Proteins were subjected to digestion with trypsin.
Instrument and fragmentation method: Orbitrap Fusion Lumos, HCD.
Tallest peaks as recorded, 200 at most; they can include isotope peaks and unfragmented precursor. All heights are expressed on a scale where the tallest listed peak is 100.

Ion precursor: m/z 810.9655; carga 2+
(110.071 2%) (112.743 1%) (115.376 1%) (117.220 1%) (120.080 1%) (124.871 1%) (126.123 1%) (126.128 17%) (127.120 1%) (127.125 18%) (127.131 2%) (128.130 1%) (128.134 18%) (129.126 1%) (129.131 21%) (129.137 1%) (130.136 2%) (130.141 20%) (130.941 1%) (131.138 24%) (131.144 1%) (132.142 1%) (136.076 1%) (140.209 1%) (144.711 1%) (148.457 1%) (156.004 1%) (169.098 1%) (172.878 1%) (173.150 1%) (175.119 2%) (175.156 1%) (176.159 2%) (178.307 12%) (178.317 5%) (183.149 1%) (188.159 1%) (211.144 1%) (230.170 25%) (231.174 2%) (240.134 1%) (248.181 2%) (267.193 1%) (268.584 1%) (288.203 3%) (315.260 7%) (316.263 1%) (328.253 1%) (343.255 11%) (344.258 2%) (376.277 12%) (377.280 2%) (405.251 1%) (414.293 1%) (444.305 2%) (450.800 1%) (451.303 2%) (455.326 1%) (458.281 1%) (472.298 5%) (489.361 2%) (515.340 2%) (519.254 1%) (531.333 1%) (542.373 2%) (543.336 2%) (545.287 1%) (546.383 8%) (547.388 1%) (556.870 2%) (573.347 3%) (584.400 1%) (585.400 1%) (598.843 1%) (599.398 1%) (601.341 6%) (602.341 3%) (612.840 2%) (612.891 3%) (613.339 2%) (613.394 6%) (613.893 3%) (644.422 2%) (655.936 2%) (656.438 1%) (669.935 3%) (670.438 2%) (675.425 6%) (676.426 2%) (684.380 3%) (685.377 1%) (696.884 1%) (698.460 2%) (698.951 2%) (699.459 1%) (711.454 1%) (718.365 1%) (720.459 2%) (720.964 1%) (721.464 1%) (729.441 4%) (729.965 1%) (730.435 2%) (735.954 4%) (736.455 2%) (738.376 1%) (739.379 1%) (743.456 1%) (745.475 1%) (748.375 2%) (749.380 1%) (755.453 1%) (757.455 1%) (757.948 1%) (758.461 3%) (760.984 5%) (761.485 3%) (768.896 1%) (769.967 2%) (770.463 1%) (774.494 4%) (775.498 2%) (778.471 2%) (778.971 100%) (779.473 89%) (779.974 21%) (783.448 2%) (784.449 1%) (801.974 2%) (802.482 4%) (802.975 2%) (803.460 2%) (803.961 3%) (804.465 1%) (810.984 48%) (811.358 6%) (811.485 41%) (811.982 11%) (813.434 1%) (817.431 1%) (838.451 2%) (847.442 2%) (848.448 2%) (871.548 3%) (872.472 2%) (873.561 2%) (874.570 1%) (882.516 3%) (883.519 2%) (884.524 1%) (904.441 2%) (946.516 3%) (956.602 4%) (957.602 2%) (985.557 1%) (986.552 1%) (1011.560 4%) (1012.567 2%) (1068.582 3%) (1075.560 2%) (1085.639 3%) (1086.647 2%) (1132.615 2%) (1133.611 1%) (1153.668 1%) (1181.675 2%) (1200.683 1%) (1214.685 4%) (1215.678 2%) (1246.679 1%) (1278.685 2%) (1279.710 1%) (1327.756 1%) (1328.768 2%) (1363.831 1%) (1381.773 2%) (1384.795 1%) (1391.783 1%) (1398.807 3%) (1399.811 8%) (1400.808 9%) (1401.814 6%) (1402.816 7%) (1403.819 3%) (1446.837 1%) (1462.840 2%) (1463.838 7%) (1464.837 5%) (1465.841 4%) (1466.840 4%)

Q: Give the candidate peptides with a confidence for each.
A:
1. [+229.1629]-LEEM[+15.9949]VVEGLK[+229.1629]: 0.99

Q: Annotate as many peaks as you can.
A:
y1	376.277
y2	489.361
y3	546.383
y4	675.425
y5	774.494
y6	873.561
y9	1278.685
b1	343.255
b2	472.298
b3	601.341
b4	748.375
b5	847.442
b6	946.516
b7	1075.560
y7-CH4SO	956.602
y8-CH4SO	1085.639
y8-NH3	1132.615
y9-CH4SO	1214.685
b4-CH4SO	684.380
b5-CH4SO	783.448
b6-CH4SO	882.516
b7-CH4SO	1011.560
b8-CH4SO	1068.582
a1	315.260
a2	444.305
a3	573.347
precursor-CH4SO^2	778.971
cleaved tag	230.170
tag reporter	126.123
tag reporter	126.128
tag reporter	127.120
tag reporter	127.125
tag reporter	127.131
tag reporter	128.130
tag reporter	128.134
tag reporter	129.126
tag reporter	129.131
tag reporter	129.137
tag reporter	130.136
tag reporter	130.141
tag reporter	131.138
tag reporter	131.144
tag reporter isotope	132.142
cleaved tag isotope	231.174
a1 isotope	316.263
b1 isotope	344.258
y1 isotope	377.280
y3 isotope	547.388
b3 isotope	602.341
y4 isotope	676.426
b4-CH4SO isotope	685.377
b4 isotope	749.380
y5 isotope	775.498
precursor-CH4SO^2 isotope	779.473
precursor-CH4SO^2 2nd isotope	779.974
b5-CH4SO isotope	784.449
b5 isotope	848.448
y6 isotope	874.570
b6-CH4SO isotope	883.519
b6-CH4SO 2nd isotope	884.524
y7-CH4SO isotope	957.602
b7-CH4SO isotope	1012.567
y8-CH4SO isotope	1086.647
y8-NH3 isotope	1133.611
y9-CH4SO isotope	1215.678